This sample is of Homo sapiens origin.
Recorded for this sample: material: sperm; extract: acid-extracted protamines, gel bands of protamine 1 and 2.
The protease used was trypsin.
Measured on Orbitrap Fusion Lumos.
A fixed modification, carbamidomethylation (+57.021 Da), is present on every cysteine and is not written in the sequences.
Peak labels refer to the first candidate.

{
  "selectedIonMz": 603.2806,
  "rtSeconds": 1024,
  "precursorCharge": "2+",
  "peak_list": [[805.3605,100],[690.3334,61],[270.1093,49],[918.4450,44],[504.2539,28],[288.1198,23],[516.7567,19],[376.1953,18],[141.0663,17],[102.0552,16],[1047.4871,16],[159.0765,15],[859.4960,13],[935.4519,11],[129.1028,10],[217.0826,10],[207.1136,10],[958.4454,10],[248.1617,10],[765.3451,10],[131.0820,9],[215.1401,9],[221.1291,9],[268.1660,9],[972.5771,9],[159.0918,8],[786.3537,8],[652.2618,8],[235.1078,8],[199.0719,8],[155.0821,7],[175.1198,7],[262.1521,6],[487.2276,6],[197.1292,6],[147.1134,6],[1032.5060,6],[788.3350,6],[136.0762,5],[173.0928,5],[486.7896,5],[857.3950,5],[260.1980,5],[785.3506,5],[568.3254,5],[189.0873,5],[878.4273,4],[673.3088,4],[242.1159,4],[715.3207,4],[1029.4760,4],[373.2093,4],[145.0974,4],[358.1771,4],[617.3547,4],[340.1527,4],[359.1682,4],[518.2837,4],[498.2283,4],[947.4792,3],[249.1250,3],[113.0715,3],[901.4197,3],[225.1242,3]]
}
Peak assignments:
102.0552	imm. E
131.0820	a2
141.0663	b2-H2O
159.0765	b2
159.0918	imm. W
175.1198	y1
189.0873	internal SE-CO
199.0719	internal SE-H2O
217.0826	internal SE
262.1521	y2
270.1093	b3-H2O
288.1198	b3
359.1682	y3-NH3
376.1953	y3
487.2276	y4-NH3
504.2539	y4
673.3088	y5-NH3
690.3334	y5
788.3350	y6-NH3
805.3605	y6
901.4197	y7-NH3
918.4450	y7
1029.4760	y8-H2O
1047.4871	y8
Match: ASEIDWQNSR (prob. 0.99)
PTMs: none
Monoisotopic mass: 1204.5473 Da
Mass error: -0.5 ppm
Explained intensity: 64%
Cleavages seen: 8 of 9
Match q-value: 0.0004
Source protein: Sperm axonemal maintenance protein CFAP97D1 (CFAP97D1, B2RV13)
Position in protein: 140-149
Taxon: Homo sapiens
Neutral mass: 1204.547 Da
Order taken from the database: A1-S2